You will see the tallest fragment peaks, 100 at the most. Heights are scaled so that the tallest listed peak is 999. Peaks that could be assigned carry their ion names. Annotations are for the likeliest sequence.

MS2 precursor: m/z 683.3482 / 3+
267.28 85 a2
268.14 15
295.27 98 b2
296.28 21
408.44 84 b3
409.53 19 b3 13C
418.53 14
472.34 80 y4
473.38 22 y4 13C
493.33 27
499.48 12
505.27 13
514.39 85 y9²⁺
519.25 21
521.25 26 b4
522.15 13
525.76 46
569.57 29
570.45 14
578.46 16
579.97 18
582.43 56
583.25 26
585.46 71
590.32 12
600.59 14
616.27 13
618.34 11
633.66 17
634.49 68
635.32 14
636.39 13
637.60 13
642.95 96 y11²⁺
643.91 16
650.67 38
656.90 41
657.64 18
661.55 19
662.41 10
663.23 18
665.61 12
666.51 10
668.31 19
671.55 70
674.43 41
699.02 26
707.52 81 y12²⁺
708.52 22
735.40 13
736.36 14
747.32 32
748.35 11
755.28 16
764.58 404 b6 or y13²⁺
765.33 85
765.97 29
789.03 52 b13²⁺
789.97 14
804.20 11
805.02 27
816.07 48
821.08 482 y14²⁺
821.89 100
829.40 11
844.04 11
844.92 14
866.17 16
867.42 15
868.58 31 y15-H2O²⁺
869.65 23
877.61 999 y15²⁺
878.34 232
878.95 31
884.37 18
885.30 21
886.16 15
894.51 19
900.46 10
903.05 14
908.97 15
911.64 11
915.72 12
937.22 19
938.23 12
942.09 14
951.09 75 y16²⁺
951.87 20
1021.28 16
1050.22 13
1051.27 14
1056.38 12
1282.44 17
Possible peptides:
- FFLLNEEQPTNKDPVEK, 0.99
Mods: none
Error: -1.7 ppm
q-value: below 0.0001
Protein match: VOC domain-containing protein (BEMITA_LOCUS9311, A0A9P0AH41)
Residues: 124-140
Measured neutral mass: 2047.023 Da

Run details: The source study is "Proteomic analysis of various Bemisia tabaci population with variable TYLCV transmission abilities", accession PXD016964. The sample analysed here came from Bemisia tabaci. Proteolysis was carried out with trypsin. Mass spectrometer used: LTQ Orbitrap Velos. The fragment scans are low resolution (about ±0.5 m/z).